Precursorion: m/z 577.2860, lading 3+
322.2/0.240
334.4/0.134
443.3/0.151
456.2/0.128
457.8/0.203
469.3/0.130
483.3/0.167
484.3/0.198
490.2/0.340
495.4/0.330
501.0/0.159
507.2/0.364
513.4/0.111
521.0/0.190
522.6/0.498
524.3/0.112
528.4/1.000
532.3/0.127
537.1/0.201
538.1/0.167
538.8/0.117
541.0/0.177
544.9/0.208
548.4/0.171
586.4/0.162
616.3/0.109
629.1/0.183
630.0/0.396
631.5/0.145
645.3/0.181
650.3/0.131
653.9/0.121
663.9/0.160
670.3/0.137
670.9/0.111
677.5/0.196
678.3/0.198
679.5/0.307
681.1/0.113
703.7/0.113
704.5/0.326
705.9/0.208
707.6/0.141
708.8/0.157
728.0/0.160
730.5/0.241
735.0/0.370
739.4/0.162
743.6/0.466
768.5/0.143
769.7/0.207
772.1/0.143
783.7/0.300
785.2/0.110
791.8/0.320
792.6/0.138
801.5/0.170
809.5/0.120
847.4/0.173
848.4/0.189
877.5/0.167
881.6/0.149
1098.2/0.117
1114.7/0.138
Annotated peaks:
y_13+++	528.4
y_12++ or b_12++	743.6
y_10++	630.0
y_13++	791.8
y_11++	679.5
y_5+	629.1
b_5-H2O+	541.0
y_9++	586.4
b_11++ or y_11-H2O++	670.3
Peptide call: FPQVSM[+15.9949]FFTHTFPK [99%]
Formula: C84H116N18O20S; Calculated monoisotopic mass: 1728.8334 Da; Precursor error: +1.6 ppm; Matched intensity: 24%; From protein: Histidine-rich glycoprotein (HRG, P04196); Location: 512-525; Species: Homo sapiens; Observed mass: 1728.836 Da; Residues whose order the peaks leave open: P2-Q3, M6-T9, H10-K14

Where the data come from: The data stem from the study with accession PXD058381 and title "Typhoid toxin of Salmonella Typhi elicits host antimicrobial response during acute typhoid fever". The material is from Homo sapiens. Conditions of this sample: material: blood plasma, immunodepleted of 14 abundant proteins. The protease here was trypsin. Precursors were fragmented using CID; instrument: LTQ Orbitrap Elite. Fragment m/z values are accurate only to about 0.5.